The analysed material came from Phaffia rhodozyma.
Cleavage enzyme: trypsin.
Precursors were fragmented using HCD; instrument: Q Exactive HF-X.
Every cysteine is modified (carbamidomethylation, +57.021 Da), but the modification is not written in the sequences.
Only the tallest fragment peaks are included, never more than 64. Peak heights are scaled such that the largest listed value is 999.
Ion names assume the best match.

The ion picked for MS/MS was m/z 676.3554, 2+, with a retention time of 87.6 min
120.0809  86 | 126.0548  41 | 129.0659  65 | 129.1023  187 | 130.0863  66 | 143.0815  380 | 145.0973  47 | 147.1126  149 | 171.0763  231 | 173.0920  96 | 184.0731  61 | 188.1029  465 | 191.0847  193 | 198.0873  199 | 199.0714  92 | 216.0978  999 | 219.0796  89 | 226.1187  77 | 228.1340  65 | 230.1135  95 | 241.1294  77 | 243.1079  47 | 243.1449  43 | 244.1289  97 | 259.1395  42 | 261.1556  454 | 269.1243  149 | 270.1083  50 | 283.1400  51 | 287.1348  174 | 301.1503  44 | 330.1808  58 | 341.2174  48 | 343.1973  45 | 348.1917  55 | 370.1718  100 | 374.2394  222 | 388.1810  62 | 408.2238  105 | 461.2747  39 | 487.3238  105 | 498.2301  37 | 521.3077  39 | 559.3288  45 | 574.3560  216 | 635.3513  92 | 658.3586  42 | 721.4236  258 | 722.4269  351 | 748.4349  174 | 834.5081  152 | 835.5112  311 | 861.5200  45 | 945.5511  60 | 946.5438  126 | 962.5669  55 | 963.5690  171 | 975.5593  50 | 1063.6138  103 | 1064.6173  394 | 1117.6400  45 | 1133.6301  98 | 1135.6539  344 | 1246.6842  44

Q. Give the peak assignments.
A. 120.0809 = immonium F, 129.1023 = y1-H2O, 130.0863 = y1-NH3, 147.1126 = y1, 191.0847 = a2, 219.0796 = b2, 243.1449 = y2-H2O, 244.1289 = y2-NH3, 261.1556 = y2, 408.2238 = y3, 521.3077 = y4, 635.3513 = y5, 748.4349 = y6, 861.5200 = y7, 975.5593 = y8, 1133.6301 = y10

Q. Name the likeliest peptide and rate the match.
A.
#1 SMGTNILNIFNK, 0.99
Probable co-eluting peptide: NTATQLFSLLNK, charge 2, m/z 675.37; its peaks: 216.0978 = b2, 287.1348 = b3, 374.2394 = y3, 388.1810 = b4, 487.3238 = y4, 574.3560 = y5, 721.4236 = y6, 834.5081 = y7, 962.5669 = y8, 1063.6138 = y9